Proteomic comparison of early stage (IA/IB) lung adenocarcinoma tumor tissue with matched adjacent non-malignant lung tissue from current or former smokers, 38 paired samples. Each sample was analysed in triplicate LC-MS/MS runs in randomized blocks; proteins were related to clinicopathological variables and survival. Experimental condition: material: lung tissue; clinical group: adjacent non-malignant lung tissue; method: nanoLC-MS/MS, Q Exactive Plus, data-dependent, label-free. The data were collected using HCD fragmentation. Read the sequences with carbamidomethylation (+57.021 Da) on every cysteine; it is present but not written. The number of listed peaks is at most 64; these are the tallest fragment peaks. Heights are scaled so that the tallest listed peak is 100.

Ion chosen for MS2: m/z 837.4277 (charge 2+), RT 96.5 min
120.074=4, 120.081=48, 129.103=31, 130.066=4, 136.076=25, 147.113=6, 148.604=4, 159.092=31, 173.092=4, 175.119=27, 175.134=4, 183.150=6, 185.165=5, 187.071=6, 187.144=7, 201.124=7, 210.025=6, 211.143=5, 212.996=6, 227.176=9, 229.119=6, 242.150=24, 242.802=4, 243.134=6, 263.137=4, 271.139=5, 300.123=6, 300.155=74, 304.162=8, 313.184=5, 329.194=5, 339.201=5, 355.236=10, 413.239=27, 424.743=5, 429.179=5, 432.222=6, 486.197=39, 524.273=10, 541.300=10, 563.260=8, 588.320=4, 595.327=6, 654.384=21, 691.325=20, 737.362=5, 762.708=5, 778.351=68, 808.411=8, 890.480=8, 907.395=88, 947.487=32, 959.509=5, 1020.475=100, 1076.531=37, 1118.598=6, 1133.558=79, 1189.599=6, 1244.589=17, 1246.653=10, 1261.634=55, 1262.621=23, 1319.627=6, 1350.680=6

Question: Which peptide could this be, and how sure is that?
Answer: ADLLQLLESQMQER (confident)

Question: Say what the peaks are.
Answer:
1020.475: y8+
907.395: y7+
1133.558: y9+
300.155: b3+
778.351: y6+
1261.634: y10+
175.119: y1+
413.239: b4+
242.150: int LQ
654.384: b6+
691.325: y5+
1244.589: y10-NH3+
541.300: b5+
355.236: int LLQ
524.273: b5-NH3+
227.176: int LL
563.260: y4+
304.162: y2+
201.124: int DL-CO
187.071: b2+
243.134: int LE
432.222: y3+
229.119: int DL